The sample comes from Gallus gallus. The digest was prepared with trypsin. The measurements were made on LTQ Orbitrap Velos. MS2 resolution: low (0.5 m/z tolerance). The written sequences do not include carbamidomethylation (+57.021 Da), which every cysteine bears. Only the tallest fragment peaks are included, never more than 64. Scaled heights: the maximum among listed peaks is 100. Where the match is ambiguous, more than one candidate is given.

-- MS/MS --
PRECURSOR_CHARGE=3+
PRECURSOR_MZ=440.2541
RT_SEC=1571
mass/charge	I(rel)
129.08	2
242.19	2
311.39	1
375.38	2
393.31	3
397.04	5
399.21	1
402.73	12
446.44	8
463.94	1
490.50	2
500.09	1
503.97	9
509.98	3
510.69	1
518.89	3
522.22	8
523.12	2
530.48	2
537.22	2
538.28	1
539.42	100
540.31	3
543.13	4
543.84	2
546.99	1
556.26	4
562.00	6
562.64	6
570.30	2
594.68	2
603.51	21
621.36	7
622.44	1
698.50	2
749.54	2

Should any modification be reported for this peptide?
No, none to report.

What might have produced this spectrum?
IKADAAKVEAFR
Estimated confidence: 0.99
Competing matches: n/a

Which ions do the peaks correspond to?
393.31: y3
446.44: y8++
490.50: b10-H2O++
503.97: y9++
522.22: y4
523.12: y4 13C
539.42: y10++
603.51: y11++
621.36: y5
622.44: y5 13C
698.50: b7

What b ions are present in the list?
b7.